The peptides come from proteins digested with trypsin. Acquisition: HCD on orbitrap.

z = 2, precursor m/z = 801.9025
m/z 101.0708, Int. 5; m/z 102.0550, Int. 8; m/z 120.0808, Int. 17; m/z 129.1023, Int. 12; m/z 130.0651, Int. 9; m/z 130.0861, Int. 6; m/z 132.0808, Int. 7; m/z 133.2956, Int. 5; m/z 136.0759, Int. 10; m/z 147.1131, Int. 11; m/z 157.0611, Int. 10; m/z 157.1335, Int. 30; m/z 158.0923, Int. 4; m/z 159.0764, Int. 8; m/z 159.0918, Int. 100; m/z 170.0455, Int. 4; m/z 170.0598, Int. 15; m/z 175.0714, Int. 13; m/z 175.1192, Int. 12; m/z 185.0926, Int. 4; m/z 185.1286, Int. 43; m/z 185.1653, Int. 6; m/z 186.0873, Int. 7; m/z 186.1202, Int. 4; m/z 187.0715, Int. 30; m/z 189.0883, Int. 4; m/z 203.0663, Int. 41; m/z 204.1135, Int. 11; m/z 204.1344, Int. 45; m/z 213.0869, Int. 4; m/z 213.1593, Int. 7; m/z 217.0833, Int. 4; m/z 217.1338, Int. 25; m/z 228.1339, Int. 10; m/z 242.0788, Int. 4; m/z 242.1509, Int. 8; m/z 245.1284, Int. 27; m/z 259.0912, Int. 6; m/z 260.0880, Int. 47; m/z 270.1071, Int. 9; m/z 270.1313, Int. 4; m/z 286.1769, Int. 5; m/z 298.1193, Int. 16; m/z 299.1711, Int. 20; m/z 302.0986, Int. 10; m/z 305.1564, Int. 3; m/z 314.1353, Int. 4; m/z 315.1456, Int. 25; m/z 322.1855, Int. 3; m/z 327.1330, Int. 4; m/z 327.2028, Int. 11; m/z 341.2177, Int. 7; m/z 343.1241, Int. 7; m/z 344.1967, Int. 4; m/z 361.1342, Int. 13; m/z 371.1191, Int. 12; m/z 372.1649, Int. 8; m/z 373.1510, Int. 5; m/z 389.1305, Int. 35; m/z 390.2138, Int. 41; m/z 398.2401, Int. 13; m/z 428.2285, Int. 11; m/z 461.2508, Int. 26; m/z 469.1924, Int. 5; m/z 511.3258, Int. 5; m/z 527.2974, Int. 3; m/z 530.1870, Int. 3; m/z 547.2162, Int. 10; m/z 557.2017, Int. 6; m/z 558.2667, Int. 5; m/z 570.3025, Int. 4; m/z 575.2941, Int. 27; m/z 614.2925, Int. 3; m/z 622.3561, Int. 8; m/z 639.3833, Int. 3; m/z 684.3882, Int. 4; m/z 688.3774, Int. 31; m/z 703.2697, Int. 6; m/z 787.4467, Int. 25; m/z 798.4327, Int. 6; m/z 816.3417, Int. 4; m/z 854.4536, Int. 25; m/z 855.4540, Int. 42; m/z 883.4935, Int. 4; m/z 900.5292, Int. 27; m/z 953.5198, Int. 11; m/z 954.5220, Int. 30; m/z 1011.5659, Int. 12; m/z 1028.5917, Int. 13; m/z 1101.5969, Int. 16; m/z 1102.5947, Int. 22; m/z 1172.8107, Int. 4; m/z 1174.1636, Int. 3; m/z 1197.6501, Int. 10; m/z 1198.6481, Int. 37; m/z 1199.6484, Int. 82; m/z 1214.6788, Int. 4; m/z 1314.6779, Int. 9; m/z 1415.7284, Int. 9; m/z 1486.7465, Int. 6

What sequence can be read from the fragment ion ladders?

The neutral mass of the precursor (m/z 801.9025, 2+) is 1601.790 Da.

y-ion ladder, read starting at the C-terminus, from H2O plus a proton (19.018):
y1 147.1131: +128.0953 = K
y2 204.1344: +57.0213 = G
y3 390.2138: +186.0794 = W
y4 461.2508: +71.0370 = A
y5 575.2941: +114.0433 = N
y6 688.3774: +113.0833 = L/I
y7 787.4467: +99.0693 = V
y8 900.5292: +113.0825 = L/I
y9 1028.5917: +128.0625 = Q
y10 1214.6788: +186.0871 = W
End of the y ladder to MH+: 388.12 = an open gap

From the N-terminus, the b series, with one proton (1.007) as its origin:
b2 203.0663: +202.0590 = perhaps A + M, or C + V, or D + S (order unknown)
b3 260.0880: +57.0217 = G
b4 389.1305: +129.0425 = E
b6 703.2697: +314.1392 = perhaps Q + W (order unknown)

Result: {202.0590}GEWQLVLNAWGK, incomplete where a mass is shown. L is written for L/I.

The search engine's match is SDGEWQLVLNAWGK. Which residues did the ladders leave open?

Gap 202.0590 -> SD (202.059)
The peptide's calculated mass is 1601.784 Da.

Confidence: very strong, 99%
Identified fragments: 101.0708 [imm(Q)], 102.0550 [imm(E)], 129.1023 [y1-H2O], 130.0861 [y1-NH3], 147.1131 [y1], 159.0918 [imm(W)], 175.0714 [a2], 203.0663 [b2], 204.1344 [y2], 242.0788 [b3-H2O], 260.0880 [b3], 299.1711 [LNA internal], 302.0986 [DGE internal], 315.1456 [AWG internal], 327.2028 [VLN internal], 341.2177 [QLV internal], 361.1342 [a4], 371.1191 [b4-H2O], 372.1649 [NAW internal], 373.1510 [GEW internal], 389.1305 [b4], 390.2138 [y3], 398.2401 [VLNA internal], 428.2285 [WQL internal], 461.2508 [y4], 527.2974 [WQLV internal], 557.2017 [b5-H2O], 558.2667 [y5-NH3], 575.2941 [y5], 688.3774 [y6], 703.2697 [b6], 787.4467 [y7], 900.5292 [y8], 1011.5659 [y9-NH3], 1028.5917 [y9], 1197.6501 [y10-NH3], 1214.6788 [y10]